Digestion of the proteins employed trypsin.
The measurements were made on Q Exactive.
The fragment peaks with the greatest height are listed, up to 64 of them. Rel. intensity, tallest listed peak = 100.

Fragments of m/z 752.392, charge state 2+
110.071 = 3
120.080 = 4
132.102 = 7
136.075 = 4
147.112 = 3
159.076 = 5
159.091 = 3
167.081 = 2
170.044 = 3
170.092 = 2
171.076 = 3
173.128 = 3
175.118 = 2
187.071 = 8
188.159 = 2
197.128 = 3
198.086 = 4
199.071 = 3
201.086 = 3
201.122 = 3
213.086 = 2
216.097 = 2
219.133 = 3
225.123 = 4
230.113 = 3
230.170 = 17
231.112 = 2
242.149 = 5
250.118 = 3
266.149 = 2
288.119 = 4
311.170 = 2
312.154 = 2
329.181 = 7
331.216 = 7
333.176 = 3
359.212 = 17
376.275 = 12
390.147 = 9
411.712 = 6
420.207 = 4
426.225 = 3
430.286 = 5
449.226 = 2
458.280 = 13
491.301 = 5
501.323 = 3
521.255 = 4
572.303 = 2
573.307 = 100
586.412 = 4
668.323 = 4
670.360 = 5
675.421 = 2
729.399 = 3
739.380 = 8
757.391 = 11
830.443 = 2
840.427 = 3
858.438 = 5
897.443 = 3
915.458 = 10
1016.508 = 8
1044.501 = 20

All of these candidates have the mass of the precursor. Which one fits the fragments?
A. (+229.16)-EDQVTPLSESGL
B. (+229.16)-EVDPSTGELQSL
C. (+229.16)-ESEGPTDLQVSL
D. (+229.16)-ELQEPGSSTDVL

Answer: B ((+229.16)-EVDPSTGELQSL). Match counts for b and y ions: 2 for A, 10 for B, 3 for C and 3 for D.

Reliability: 99%
Peak annotations: 132.10 = y(1) | 159.08 = internal TG | 187.07 = internal GE | 198.09 = internal QS-H2O | 201.12 = y(2)-H2O | 213.09 = internal DP | 216.10 = internal QS | 219.13 = y(2) | 230.17 = whole tag | 242.15 = internal LQ | 288.12 = internal TGE | 312.15 = internal VDP | 329.18 = y(3)-H2O | 331.22 = a(1) | 359.21 = b(1) | 430.29 = a(2) | 458.28 = b(2) | 573.31 = b(3) | 670.36 = b(4) | 729.40 = a(5) | 739.38 = b(5)-H2O | 757.39 = b(5) | 830.44 = a(6) | 840.43 = b(6)-H2O | 858.44 = b(6) | 897.44 = b(7)-H2O | 915.46 = b(7) | 1016.51 = a(8) | 1044.50 = b(8)